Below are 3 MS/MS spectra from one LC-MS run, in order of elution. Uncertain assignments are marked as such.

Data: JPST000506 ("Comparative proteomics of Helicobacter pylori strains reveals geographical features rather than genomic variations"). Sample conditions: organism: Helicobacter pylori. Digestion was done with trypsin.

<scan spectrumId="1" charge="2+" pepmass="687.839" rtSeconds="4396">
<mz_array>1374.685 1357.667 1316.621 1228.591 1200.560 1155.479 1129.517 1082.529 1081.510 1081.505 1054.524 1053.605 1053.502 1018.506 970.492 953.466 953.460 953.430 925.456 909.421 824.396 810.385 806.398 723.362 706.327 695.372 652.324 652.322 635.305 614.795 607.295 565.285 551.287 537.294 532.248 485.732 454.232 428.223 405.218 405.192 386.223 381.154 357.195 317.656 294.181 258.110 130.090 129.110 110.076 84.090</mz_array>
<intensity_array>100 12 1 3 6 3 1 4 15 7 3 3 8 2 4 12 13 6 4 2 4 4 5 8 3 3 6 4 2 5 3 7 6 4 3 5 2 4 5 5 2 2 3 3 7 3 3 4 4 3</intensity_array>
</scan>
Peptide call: RAEAHSATEQFK
Confidence: more likely than not, 75%
Other contenders: anything else (less likely, 25%)
Explained peaks: 294.18 -> y(2) | 317.66 -> b(6)-18^2+ | 405.22 -> y(3)-17 | 428.22 -> b(4) | 532.25 -> b(10)-18^2+ | 537.29 -> a(5) | 551.29 -> y(4) | 565.29 -> b(5) | 614.80 -> b(11)^2+ | 635.31 -> y(5)-17 | 652.32 -> b(6) | 652.32 -> y(5) | 706.33 -> b(7)-17 | 723.36 -> b(7) | 806.40 -> b(8)-18 | 810.39 -> y(7) | 824.40 -> b(8) | 925.46 -> a(9) | 953.43 -> b(9) | 1018.51 -> y(9) | 1053.50 -> a(10) | 1081.51 -> b(10) | 1129.52 -> y(10)-18 | 1200.56 -> y(11)-18 | 1228.59 -> b(11) | 1374.69 -> parent

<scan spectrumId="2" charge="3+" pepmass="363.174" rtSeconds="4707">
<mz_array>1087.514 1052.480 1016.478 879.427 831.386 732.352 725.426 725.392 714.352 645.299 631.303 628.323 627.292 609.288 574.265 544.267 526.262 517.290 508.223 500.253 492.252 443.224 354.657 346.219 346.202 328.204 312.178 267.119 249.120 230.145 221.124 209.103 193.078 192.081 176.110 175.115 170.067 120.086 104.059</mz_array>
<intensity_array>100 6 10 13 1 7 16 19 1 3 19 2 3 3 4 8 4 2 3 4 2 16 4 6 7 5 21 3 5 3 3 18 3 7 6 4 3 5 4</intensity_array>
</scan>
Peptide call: AHFTSTMHR
Confidence: more likely than not, 75%
Other contenders: anything else (less likely, 25%)
Explained peaks: 209.10 -> b(2) | 312.18 -> y(2) | 443.22 -> y(3) | 526.26 -> y(4)-18 | 544.27 -> y(4) | 627.29 -> b(6)-18 | 631.30 -> y(5) | 645.30 -> b(6) | 714.35 -> y(6)-18 | 732.35 -> y(6) | 879.43 -> y(7) | 1016.48 -> y(8) | 1087.51 -> parent

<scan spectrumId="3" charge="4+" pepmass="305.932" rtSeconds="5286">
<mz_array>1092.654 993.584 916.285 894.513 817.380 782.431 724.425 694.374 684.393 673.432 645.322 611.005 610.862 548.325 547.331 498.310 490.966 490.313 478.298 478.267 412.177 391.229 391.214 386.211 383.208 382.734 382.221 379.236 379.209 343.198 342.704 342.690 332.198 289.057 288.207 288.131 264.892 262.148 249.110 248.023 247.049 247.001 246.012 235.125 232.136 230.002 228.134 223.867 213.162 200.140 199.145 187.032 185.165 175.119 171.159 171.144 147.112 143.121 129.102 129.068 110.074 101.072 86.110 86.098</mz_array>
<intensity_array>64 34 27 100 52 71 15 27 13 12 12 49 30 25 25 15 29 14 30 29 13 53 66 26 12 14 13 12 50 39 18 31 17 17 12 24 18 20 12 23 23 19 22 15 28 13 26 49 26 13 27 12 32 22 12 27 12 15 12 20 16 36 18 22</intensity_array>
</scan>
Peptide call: GAVVLPH[+57.0215]GTGKK
Confidence: about even, 45%
Other contenders: GAVVLPHGTGK[+57.0215]K (less likely, 20%); anything else (less likely, 35%)
These differ only in where the modification sits.
Explained peaks for the first candidate: 86.10 -> imm. L/I | 101.07 -> a(2) | 129.07 -> b(2) | 129.10 -> y(1)-18 | 147.11 -> y(1) | 200.14 -> a(3) | 228.13 -> b(3) | 342.69 -> y(6)^2+ | 382.22 -> y(7)-18^2+ | 391.21 -> y(7)^2+ | 894.51 -> y(8) | 993.58 -> y(9) | 1092.65 -> y(10)